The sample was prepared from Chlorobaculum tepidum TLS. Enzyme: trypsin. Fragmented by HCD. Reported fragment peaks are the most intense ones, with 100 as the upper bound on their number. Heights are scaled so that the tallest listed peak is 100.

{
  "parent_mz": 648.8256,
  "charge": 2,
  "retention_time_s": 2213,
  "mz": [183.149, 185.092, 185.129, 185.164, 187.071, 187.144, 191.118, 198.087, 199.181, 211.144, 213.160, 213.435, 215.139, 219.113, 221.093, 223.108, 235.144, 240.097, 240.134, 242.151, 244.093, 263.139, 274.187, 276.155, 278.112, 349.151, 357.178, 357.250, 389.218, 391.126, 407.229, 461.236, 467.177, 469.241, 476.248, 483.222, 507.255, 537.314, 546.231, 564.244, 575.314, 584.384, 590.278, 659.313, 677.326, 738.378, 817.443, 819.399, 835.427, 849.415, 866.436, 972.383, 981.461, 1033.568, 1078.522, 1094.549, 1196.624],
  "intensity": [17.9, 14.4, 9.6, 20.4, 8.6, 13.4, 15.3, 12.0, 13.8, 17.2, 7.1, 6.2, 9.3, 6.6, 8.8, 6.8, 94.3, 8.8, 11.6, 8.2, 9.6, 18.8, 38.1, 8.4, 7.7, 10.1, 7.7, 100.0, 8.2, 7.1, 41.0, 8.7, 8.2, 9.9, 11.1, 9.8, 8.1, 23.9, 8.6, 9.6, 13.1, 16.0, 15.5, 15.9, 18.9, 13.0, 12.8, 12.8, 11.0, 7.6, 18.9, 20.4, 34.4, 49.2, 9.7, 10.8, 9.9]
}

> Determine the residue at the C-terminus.
Arginine, R.

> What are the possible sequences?
TTLDQYVSDVR
ID confidence: confident

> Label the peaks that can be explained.
b2-H2O at 185.092, y2 at 274.187, y3 at 389.218, y4 at 476.248, y5 at 575.314, y6 at 738.378, y7-NH3 at 849.415, y7 at 866.436, y8 at 981.461, y9 at 1094.549

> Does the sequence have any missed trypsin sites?
No site was missed.

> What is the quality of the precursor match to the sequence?
Calculation gives m/z 648.8251, hence an error of +0.7 ppm.

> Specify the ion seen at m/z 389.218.
Ion y3 is the peak at m/z 389.218: the last 3 residues (DVR), charge 1+.

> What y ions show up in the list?
y2, y3, y4, y5, y6, y7, y8 and y9.